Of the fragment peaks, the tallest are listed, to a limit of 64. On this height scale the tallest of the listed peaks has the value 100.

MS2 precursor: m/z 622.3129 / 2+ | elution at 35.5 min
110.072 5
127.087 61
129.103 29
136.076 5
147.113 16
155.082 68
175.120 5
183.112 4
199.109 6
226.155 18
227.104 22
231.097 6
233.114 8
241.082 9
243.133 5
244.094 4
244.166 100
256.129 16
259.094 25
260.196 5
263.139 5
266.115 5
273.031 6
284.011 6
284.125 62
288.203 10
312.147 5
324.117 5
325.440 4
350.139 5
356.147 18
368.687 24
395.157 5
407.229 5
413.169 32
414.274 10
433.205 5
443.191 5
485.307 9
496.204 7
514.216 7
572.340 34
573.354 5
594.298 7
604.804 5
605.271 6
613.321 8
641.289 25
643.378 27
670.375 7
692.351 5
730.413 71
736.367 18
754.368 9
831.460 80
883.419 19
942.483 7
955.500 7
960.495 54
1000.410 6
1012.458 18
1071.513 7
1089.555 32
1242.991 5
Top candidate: GPEETSASAGLPK
P(correct): 99%
Modified residues: none; Monoisotopic mass: 1242.6092 Da; Intensity explained: 75%; Backbone bonds with an ion: 10 of 12; Protein match: Protein SET (SET, Q01105); Organism: Homo sapiens
Peak labels: y1 +K = 147.11 | y2 +P = 244.17 | y4 +GL = 414.27 | y5 +A = 485.31 | y6 +S = 572.34 | y7 +A = 643.38 | y8 +S = 730.41 | y9 +T = 831.46 | y10 +E = 960.50 | y11 +E = 1089.56 | b2 +GP = 155.08 | b3 +E = 284.13 | b4 +E = 413.17 | b5 +T = 514.22 | y1-18 = 129.10 | y2-18 = 226.16 | y9-18^2 = 407.23 | y10-18 = 942.48 | b3-18 = 266.12 | b4-18 = 395.16 | b5-18 = 496.20 | a2 = 127.09 | a3 = 256.13 | PE-28 internal = 199.11 | PE internal = 227.10 | ET internal = 231.10 | EE-18 internal = 241.08 | EE internal = 259.09 | PEE internal = 356.15

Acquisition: Source organism: Homo sapiens. Fragmentation mode: HCD.